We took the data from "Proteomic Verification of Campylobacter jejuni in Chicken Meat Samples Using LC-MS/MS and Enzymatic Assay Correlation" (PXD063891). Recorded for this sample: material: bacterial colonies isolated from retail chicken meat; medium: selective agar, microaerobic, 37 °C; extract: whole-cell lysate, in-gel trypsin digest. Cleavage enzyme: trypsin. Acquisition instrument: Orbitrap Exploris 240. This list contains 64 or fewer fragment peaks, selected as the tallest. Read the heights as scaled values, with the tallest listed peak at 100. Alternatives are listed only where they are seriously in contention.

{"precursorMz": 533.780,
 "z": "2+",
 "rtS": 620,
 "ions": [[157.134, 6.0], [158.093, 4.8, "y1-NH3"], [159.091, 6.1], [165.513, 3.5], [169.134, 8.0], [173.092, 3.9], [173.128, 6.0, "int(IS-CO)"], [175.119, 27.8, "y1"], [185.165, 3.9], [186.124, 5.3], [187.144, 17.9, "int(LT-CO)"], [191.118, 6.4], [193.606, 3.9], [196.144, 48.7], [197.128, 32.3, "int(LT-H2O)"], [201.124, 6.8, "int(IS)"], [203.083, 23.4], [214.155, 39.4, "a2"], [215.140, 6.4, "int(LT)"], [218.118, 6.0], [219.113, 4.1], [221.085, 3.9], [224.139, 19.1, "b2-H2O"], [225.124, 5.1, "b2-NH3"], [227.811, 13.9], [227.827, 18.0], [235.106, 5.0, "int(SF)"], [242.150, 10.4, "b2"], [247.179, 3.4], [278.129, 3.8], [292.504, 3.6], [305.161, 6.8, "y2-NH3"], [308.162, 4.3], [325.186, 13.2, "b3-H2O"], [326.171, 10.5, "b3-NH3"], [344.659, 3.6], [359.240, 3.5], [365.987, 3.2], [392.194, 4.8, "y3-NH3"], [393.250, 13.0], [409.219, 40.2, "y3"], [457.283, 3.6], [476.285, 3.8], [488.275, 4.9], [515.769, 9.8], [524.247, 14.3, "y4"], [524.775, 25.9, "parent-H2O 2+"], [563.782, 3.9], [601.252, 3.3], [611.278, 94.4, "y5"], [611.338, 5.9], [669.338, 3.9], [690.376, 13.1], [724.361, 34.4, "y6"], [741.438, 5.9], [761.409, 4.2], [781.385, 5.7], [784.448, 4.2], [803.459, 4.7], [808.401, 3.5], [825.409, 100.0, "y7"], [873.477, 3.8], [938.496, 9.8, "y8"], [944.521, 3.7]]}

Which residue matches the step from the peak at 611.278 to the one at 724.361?
The observed gap, 113.083, agrees with the residue mass of leucine or isoleucine (L/I), 113.084.

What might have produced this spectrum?
1. QLTISDSFR [near certain, 99%]

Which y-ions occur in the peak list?
y1, y3, y4, y5, y6, y7 and y8.

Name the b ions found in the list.
b2.